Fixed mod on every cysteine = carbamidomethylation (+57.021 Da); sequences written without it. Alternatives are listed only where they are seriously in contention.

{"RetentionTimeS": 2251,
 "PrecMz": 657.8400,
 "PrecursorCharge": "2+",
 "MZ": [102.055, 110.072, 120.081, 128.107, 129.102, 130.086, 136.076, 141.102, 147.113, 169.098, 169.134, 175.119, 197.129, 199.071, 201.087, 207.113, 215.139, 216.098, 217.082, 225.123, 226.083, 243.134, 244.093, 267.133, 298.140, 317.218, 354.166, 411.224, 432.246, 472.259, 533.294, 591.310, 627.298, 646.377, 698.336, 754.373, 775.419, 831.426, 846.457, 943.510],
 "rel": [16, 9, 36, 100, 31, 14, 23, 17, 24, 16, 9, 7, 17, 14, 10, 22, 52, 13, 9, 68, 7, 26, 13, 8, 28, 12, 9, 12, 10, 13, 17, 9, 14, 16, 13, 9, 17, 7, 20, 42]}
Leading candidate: (ac)-LSEPAELTDAVK (90%)
Molecular formula: C57H95N13O22
Calculated monoisotopic mass: 1313.6715 Da
Protein: Prostate-specific antigen (KLK3, P07288)
Protein positions: 126-137
Species: Homo sapiens
Fragment ions: 102.06 [immonium E], 128.11 [a1+], 129.10 [y1-H2O+], 130.09 [y1-NH3+], 141.10 [internal PA-CO], 147.11 [y1+], 169.10 [internal PA], 199.07 [internal SE-H2O], 201.09 [internal AE], 215.14 [a2+], 217.08 [internal SE], 225.12 [b2-H2O+], 243.13 [b2+], 298.14 [internal EPA], 317.22 [y3+], 354.17 [b3-H2O+], 411.22 [internal PAEL], 432.25 [y4+], 472.26 [y9++], 533.29 [y5+], 627.30 [internal PAELTD], 646.38 [y6+], 775.42 [y7+], 846.46 [y8+], 943.51 [y9+]

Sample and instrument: Species: Homo sapiens. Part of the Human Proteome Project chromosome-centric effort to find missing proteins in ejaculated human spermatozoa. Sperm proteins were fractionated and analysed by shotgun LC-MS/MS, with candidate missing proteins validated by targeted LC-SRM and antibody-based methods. Cleavage enzyme: trypsin. Tandem mass spectra were obtained by HCD.